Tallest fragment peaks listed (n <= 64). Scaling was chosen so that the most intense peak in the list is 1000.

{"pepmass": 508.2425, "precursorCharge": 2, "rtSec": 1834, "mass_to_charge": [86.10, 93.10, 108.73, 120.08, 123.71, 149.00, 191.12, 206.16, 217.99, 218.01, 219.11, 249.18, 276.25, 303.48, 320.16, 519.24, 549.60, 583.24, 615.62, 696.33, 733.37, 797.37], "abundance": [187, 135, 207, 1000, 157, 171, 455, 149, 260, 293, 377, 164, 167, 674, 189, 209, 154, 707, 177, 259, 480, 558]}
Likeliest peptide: FATLSDM(ox)SK 90%
Chemical formula: C43H70N10O16S
Calculated mass: 1014.4692 Da
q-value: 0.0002
Source protein: GH01724p (p47, Q7K3Z3)
Position in protein: 107-115
Species: Drosophila melanogaster
Neutral mass: 1014.470 Da
Peaks accounted for: 86.10 [L/I immonium], 120.08 [F immonium], 191.12 [a2], 219.11 [b2], 320.16 [b3], 519.24 [y5-CH4SO], 583.24 [y5], 696.33 [y6], 733.37 [y7-CH4SO], 797.37 [y7]

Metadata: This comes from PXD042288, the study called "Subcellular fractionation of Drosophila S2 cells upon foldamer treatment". Sample: Drosophila melanogaster. Conditions of this sample: material: cultured cells; medium: Schneider's Drosophila medium; time: 48 h. Proteolysis was carried out with trypsin. Mass spectrometer Q Exactive HF, fragmentation HCD.